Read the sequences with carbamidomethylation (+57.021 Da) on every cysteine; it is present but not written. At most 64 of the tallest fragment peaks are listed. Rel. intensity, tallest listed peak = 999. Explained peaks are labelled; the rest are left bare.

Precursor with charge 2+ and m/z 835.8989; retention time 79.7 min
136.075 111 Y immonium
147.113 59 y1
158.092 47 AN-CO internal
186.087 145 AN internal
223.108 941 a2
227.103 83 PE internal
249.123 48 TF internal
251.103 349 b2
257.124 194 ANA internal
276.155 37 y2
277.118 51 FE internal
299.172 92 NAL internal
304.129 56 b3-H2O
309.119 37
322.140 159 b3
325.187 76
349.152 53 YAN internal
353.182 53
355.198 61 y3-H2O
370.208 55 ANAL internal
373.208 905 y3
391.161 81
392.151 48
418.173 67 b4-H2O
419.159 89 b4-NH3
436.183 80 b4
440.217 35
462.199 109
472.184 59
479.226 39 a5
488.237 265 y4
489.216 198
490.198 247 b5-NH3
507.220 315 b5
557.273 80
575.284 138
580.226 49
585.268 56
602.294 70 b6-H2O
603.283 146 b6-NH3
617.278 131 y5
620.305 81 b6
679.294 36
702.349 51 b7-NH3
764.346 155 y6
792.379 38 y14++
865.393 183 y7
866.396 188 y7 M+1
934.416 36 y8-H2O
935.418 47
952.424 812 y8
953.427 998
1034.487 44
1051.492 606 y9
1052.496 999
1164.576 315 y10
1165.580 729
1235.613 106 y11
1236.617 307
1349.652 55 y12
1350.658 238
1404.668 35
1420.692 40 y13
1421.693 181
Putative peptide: SYANALVSTFEDPEK
Match probability: 0.99
Mods: none | Molecular formula: C74H111N17O27 | Calculated monoisotopic mass: 1669.7835 Da | Precursor mass error: -0.2 ppm | Explained intensity: 62% | Bonds covered: 14 of 14 | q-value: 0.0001 | Species: Pisum sativum

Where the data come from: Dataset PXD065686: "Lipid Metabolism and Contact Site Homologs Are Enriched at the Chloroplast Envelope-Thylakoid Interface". The sample originates from Lathyrus oleraceus. Experimental condition: material: chloroplast membrane fraction; extract: sucrose gradient membrane fraction, in-gel tryptic digest. Proteins were proteolysed with trypsin. Instrument: Orbitrap Eclipse.